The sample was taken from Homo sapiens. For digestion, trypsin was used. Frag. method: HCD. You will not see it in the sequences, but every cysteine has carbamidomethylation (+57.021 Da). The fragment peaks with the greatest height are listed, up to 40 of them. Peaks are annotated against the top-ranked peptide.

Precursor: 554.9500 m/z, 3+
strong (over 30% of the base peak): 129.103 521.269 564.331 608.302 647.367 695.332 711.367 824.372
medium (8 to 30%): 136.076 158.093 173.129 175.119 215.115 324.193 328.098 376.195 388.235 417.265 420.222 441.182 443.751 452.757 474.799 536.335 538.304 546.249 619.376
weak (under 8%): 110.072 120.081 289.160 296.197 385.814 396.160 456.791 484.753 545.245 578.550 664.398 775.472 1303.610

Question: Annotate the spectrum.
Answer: 175.119 -> y1 +R | 420.222 -> y4 +ASS | 521.269 -> y5 +T | 608.302 -> y6 +S | 695.332 -> y7 +S | 824.372 -> y8 +E | 417.265 -> b3 +RIF | 564.331 -> b4 +F | 711.367 -> b5 +M(ox) | 484.753 -> b7 2+ +KE | 158.093 -> y1-NH3 | 647.367 -> b5-CH4SO | 536.335 -> a4 | 120.081 -> imm F

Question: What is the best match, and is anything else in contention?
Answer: RIFFM(ox)KESSTASSR [confident, 99%]

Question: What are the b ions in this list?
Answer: b3, b4, b5 and b7.

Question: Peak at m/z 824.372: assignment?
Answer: The peak at m/z 824.372 is the ion y8, which here means the last 8 residues (ESSTASSR), charge 1+.

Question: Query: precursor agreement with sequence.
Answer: The calculated value is m/z 554.9471, and the resulting error is +5.2 ppm.